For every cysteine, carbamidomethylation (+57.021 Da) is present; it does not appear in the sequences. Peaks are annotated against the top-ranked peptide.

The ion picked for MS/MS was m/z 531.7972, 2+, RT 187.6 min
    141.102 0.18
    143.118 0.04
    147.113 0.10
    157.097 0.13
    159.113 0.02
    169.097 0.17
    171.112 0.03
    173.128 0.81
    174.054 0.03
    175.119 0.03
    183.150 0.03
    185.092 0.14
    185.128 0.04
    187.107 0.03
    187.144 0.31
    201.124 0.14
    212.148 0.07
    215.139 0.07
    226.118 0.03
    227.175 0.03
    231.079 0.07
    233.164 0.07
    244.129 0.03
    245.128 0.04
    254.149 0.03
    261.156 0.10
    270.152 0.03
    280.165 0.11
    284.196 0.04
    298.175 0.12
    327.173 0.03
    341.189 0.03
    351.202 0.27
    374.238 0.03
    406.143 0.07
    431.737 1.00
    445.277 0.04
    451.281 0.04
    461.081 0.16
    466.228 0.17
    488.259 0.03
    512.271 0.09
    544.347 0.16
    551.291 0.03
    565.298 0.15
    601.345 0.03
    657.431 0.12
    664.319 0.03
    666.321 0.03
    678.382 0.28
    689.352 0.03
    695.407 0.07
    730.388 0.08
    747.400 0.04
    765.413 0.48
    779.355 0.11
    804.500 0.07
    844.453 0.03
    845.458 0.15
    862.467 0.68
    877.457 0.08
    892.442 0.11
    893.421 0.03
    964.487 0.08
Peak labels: 147.113 (y_1 +K), 351.202 (y_3 +GF), 466.228 (y_4 +D), 565.298 (y_5 +V), 678.382 (y_6 +L), 765.413 (y_7 +S), 862.467 (y_8 +P), 431.737 (y_8^2), 201.124 (b_2 +SI), 298.175 (b_3 +P), 747.400 (y_7-H2O), 844.453 (y_8-H2O), 280.165 (b_3-H2O), 173.128 (a_2), 157.097 (internal-PS-CO), 185.092 (internal-PS), 512.271 (internal-PSLVD)
Candidates: {"SIPSLVDGFK": "almost certain, 99%"}
Mods: none
Source protein: DNA topoisomerase 2-beta (TOP2B, Q02880)
Location: 735-744
Protein's organism: Homo sapiens
Precursor neutral mass: 1061.580 Da

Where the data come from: The sample was taken from Homo sapiens. The study develops improved snoRNA-based (47snoMEN) vectors for gene knock-down and protein replacement in human cells. SILAC proteomics compared the steady-state proteome of a stable U2OS GFP-SMN1 protein replacement line made with the 47snoMEN vector against the parental U2OS line, in three independent experiments with peptide fractionation. The sample: strain: U2OS; material: whole cell lysate; method: SILAC (light vs heavy arginine), Q Exactive Top10 DDA. The proteins were cleaved with trypsin. Fragmented using HCD.